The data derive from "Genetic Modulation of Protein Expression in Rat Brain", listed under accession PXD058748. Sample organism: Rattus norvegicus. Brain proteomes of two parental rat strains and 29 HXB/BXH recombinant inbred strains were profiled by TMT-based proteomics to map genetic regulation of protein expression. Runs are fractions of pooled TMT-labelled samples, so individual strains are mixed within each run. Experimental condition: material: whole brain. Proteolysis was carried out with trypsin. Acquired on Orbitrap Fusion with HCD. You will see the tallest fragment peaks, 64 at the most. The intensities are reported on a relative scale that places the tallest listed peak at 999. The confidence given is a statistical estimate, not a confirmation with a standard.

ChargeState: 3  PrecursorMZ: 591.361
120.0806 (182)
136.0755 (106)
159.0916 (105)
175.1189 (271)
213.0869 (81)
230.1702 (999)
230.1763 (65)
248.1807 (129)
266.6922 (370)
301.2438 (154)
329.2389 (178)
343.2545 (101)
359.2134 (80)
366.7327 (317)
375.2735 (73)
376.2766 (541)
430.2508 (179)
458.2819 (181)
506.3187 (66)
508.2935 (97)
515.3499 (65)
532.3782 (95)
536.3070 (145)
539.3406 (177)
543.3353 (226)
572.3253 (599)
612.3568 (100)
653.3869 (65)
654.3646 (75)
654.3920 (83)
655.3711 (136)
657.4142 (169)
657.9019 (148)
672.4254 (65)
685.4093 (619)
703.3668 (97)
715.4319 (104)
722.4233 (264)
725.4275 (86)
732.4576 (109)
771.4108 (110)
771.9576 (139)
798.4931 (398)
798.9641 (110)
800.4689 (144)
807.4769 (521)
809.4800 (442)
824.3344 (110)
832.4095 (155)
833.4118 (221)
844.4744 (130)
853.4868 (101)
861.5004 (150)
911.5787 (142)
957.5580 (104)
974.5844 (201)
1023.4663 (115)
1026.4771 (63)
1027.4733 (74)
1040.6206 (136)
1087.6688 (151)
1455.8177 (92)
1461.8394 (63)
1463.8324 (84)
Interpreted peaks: 175.1189 -> y1 +R; 532.3782 -> y2 +K[TMT6plex]; 266.6922 -> y2^2+; 732.4576 -> y4 +AE; 366.7327 -> y4^2+; 861.5004 -> y5 +E; 974.5844 -> y6 +L; 1087.6688 -> y7 +L; 657.9019 -> y9^2+ +NL; 722.4233 -> y10^2+ +E; 329.2389 -> b1 +[TMT6plex]-V; 458.2819 -> b2 +E; 572.3253 -> b3 +N; 685.4093 -> b4 +L; 798.4931 -> b5 +L; 911.5787 -> b6 +L; 1040.6206 -> b7 +E; 515.3499 -> y2-17; 715.4319 -> y4-17; 844.4744 -> y5-17; 957.5580 -> y6-17; 301.2438 -> a1; 657.4142 -> a4; 230.1702 -> cleaved tag
Ranking:
  [TMT6plex]-VENLLLEAEK[TMT6plex]R (prob. 0.99)
Mods: a TMT 6/10/11-plex tag on the N-terminus and a TMT 6/10/11-plex tag on K10
Molecular formula: C73[13C]8H140N18[15N]2O23
Calculated monoisotopic mass: 1771.0609 Da
Cleavages seen: 9 of 10
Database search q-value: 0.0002
Source protein: Rho-associated protein kinase 2 (Rock2, Q62868)
Position in protein: 750-760
Protein's organism: Rattus norvegicus
Residues whose order the peaks leave open: A8-E9
Probably co-isolated: [TMT6plex]-EAIC[Carbamidomethyl]EVALDYK[TMT6plex], 3+, precursor 590.32. Ions: 376.2766 -> y1; 430.2508 -> b2; 539.3406 -> y2; 543.3353 -> b3; 654.3646 -> y3; 703.3668 -> b4; 832.4095 -> b5